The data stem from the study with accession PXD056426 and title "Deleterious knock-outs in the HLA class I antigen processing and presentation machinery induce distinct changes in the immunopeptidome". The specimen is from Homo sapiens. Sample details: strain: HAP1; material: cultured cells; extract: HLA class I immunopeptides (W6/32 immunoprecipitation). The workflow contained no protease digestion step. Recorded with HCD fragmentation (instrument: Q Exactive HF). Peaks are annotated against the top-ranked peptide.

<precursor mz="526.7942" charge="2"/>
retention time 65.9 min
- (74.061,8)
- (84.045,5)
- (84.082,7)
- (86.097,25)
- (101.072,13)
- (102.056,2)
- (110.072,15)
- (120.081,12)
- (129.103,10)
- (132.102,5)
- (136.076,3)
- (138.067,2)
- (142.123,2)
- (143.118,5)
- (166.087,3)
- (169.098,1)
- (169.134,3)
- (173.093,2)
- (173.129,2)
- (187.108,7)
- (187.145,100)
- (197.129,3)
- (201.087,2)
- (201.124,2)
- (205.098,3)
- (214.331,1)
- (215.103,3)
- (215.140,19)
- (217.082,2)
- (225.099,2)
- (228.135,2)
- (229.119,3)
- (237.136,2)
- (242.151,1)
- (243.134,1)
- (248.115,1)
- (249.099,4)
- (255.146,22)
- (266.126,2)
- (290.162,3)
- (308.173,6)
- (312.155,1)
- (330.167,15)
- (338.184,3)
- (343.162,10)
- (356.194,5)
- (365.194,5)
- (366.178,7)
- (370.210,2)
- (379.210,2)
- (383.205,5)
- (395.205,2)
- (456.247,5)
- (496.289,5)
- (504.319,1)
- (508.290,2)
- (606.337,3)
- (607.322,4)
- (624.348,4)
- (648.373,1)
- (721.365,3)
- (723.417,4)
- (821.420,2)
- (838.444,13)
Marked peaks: 255.15 is y2 +HV, 383.21 is y3 +Q, 496.29 is y4 +I, 624.35 is y5 +Q, 723.42 is y6 +V, 838.44 is y7 +D, 215.14 is b2 +TL, 330.17 is b3 +D, 237.14 is y2-H2O, 365.19 is y3-H2O, 366.18 is y3-NH3, 607.32 is y5-NH3, 821.42 is y7-NH3, 197.13 is b2-H2O, 312.16 is b3-H2O, 74.06 is a1, 187.15 is a2, 187.11 is int(DV-CO), 201.12 is int(LD-CO), 215.10 is int(DV), 228.14 is int(VQ), 229.12 is int(LD), 242.15 is int(QI), 266.13 is int(QH), 343.16 is int(DVQ), 370.21 is int(QIQ), 379.21 is int(IQH), 456.25 is int(LDVQ), 84.05 is imm. Q-NH3, 86.10 is imm. L/I, 101.07 is imm. Q, 110.07 is imm. H
Rank 1: TLDVQIQHV [99%]
Molecular formula: C46H77N13O15; Share of listed intensity explained: 75%; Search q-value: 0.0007; From protein: Kinesin-like protein KIF20B (KIF20B, Q96Q89); Residues: 1134-1142; Taxon: Homo sapiens; Measured neutral mass: 1051.574 Da